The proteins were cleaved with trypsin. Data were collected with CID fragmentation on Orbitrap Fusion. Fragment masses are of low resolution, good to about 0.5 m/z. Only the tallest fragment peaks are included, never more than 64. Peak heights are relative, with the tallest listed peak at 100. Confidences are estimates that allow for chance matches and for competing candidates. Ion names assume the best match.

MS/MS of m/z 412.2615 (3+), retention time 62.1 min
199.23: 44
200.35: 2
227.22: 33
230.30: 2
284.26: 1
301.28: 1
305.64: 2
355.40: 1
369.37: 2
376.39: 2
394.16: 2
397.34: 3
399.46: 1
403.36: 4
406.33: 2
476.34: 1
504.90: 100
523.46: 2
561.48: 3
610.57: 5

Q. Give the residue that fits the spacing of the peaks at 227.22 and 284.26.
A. Observed difference: 57.04. Matching residue: glycine (G). Residue mass: 57.02.

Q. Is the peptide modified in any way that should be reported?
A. Yes. The peptide carries the following: a TMT 6/10/11-plex tag on K9.

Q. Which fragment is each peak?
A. 610.57 y3 +PHK[TMT6plex], 504.90 y7++, 561.48 y8++ +I, 227.22 b2 +LI, 284.26 b3 +G, 397.34 b4 +I, 199.23 a2 or b4++, 406.33 precursor-H2O+++

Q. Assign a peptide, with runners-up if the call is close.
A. LIGIEVPHK[TMT6plex] [high, 99%]

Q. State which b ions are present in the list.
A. b2, b3 and b4.